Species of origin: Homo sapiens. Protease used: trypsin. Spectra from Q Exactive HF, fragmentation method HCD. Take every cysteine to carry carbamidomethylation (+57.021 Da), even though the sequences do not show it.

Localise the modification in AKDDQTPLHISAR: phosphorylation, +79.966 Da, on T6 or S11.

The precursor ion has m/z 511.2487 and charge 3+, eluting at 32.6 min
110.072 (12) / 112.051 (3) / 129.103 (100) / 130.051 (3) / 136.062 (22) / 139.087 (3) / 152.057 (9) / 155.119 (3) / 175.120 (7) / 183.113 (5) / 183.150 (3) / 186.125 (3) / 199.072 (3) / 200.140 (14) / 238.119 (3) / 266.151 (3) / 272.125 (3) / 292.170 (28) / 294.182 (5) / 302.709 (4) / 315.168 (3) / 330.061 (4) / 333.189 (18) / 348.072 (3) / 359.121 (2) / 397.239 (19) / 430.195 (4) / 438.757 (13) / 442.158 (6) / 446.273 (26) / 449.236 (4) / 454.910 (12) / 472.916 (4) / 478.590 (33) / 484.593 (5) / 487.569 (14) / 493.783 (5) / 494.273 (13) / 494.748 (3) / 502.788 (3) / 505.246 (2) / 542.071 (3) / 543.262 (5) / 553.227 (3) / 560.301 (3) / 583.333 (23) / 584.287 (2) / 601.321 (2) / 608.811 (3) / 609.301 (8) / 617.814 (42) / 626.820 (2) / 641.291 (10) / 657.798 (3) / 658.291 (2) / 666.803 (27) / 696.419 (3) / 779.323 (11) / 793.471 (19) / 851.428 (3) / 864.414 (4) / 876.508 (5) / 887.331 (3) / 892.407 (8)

T6 bears the modification, and the peptide is AKDDQT[+79.9663]PLHISAR. For y5 2+ at 292.170, y4 at 446.273 and y5 at 583.333, T6 gives a match and placement on S11 gives none.

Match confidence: confident
Peak annotations:
y11-H3PO4 2+ 617.814
parent-H3PO4 3+ 478.590
y5 2+ 292.170
y11 2+ 666.803
y4 446.273
y5 583.333
y7 793.471
y7 2+ 397.239
y3 333.189
b2 200.140
y12 3+ 487.569
y8-H3PO4 2+ 438.757
immonium H 110.072
b6-H3PO4 641.291
y1 175.120
y9-NH3 2+ 543.262
b2-NH3 183.113
y8-H3PO4 876.508
b4 430.195
y6 696.419
y9-H3PO4 2+ 502.788
y10-H3PO4 2+ 560.301
b8-H3PO4 851.428
y11-H2O 2+ 657.798
b3 315.168
b9-H3PO4 2+ 494.748
internal-DDQ 359.121
parent-H2O 3+ 505.246
y11-NH3 2+ 658.291